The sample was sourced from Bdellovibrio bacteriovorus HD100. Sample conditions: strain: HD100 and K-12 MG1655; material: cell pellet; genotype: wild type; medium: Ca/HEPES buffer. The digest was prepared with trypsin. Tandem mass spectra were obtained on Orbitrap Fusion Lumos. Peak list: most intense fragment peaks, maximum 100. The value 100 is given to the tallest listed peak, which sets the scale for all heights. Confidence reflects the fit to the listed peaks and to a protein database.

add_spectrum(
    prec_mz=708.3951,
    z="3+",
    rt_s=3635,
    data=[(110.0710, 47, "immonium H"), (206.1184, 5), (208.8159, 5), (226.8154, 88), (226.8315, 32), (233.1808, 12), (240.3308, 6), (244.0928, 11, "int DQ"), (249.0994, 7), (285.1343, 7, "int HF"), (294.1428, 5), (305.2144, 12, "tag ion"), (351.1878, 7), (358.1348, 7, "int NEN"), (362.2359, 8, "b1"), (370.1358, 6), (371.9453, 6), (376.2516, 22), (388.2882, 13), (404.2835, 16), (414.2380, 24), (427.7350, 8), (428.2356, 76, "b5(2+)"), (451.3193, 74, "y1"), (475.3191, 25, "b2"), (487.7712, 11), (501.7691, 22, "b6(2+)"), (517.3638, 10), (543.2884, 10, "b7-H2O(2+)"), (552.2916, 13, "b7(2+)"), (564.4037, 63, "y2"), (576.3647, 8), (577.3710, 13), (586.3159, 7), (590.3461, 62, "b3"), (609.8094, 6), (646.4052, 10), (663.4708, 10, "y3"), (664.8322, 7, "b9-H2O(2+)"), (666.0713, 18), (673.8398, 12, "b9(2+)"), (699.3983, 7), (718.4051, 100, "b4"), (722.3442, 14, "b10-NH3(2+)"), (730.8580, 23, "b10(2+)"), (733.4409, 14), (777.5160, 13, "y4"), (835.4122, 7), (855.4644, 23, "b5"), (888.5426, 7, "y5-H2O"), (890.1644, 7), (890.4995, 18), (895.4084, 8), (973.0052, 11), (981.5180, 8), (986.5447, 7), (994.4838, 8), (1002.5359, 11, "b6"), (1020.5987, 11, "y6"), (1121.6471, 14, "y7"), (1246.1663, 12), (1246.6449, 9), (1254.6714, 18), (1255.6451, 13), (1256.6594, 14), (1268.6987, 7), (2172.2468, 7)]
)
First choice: [TMTpro]-GIDQHFTNENVLK[TMTpro] - 0.99
Modifications: a TMTpro tag on the N-terminus and a TMTpro tag on K13 | Formula: C82[13C]14H153N21[15N]4O28 | Precursor mass error: -1.6 ppm | Share of listed intensity explained: 57% | Backbone bonds with an ion: 11 of 12 | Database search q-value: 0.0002 | Protein match: Uncharacterized protein (Bd3440, Q6MHU6) | Species: Bdellovibrio bacteriovorus | Order not fixed by the main ion series: N8-E9